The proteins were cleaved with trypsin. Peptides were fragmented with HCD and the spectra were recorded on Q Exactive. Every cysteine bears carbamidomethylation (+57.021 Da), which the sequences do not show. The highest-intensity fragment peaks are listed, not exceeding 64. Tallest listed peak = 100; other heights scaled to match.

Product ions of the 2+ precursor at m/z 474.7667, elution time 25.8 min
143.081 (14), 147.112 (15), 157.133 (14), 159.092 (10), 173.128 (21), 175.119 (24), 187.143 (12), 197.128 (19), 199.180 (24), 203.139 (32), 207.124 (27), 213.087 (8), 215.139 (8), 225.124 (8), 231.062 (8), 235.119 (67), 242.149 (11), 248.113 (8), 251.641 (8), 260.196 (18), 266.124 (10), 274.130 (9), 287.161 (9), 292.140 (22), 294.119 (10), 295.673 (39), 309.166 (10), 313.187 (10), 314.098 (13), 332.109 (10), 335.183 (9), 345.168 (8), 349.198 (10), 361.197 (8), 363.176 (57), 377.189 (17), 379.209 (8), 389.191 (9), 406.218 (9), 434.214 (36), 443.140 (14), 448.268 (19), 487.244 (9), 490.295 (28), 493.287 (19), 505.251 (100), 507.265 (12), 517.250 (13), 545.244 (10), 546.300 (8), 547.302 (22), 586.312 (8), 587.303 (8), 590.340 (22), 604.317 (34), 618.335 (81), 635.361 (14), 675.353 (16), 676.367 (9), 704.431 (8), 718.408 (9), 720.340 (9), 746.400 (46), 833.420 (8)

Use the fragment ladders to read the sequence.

The precursor is at m/z 474.7667, its charge is 2+, and its neutral mass is 947.519 Da.

b series, reading in from the N-terminus, initial value a proton (1.007):
b2 143.081: +142.074 = maybe A + A
b4 377.189: +234.108 = a gap consistent with A + Y, or F + S, or H + P
b5 434.214: +57.025 = G
b6 505.251: +71.037 = A
b7 618.335: +113.084 = L/I
b8 746.400: +128.065 = Q
Step from the final b ion to the whole peptide (MH+ - H2O): 184.12 = a gap consistent with A + L/I

Reading, N- to C-terminus: [142.074 Da][234.108 Da]GALQ[184.12 Da] (unresolved stretches are given as masses). Any L could be I.

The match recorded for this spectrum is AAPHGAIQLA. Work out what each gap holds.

Gap 142.074 -> AA (142.074)
Gap 234.108 -> PH (234.112)
Gap 184.12 -> LA (184.121)
Whole peptide: calculated 947.519 Da, measured 947.519.

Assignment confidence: 0.99
Fragment ions: b2 143.08, y2 203.14, internal GAI 242.15, internal HGA 266.12, internal PHG 292.14, y3-H2O 313.19, a4 349.20, internal APHG 363.18, b4 377.19, internal HGAI 379.21, a5 406.22, b5 434.21, b6-H2O 487.24, b6 505.25, a7 590.34, internal PHGAIQ 604.32, b7 618.34, b8 746.40